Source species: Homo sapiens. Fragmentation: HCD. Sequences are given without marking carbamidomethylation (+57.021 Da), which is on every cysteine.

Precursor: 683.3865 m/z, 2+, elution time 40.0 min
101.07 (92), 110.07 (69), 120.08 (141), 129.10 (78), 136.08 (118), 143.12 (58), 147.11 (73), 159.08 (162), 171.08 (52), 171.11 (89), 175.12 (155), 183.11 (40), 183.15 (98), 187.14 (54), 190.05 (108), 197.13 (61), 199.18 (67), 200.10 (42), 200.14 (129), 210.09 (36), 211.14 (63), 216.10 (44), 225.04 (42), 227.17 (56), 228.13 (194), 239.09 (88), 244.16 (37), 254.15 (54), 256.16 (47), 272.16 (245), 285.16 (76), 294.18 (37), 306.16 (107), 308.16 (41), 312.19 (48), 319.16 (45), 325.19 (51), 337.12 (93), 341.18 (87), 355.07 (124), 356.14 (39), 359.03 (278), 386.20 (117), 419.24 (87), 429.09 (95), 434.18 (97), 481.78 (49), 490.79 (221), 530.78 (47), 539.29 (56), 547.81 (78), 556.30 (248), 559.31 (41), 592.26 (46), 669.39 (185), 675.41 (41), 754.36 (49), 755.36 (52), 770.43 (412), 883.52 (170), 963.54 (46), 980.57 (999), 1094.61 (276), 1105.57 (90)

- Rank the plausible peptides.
  TGINPLTLHIMR
How sure: confident, 99%
Could also be: none found

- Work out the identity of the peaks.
  Imm-H (110.07), internal-GI-CO (143.12), b2 (159.08), internal-GI (171.11), y1 (175.12), internal-PL-CO (183.15), internal-IN-CO (200.14), internal-PL (211.14), internal-IN (228.13), a3 (244.16), b3-H2O (254.15), b3 (272.16), internal-GIN (285.16), internal-PLT-H2O (294.18), y2 (306.16), internal-PLT (312.19), internal-INP (325.19), b4 (386.20), y3 (419.24), y8-H2O^2+ (481.78), y8^2+ (490.79), y9^2+ (547.81), y4 (556.30), y5 (669.39), internal-PLTLHI (675.41), y6 (770.43), y7 (883.52), y8-NH3 (963.54), y8 (980.57), y9 (1094.61)

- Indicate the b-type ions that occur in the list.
  b2, b3 and b4.

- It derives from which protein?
  WD repeat-containing protein 44 (WDR44, Q5JSH3), residues 379 to 390.

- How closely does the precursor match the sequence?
  Since the calculated m/z is 683.3872, the error works out to -1.0 ppm.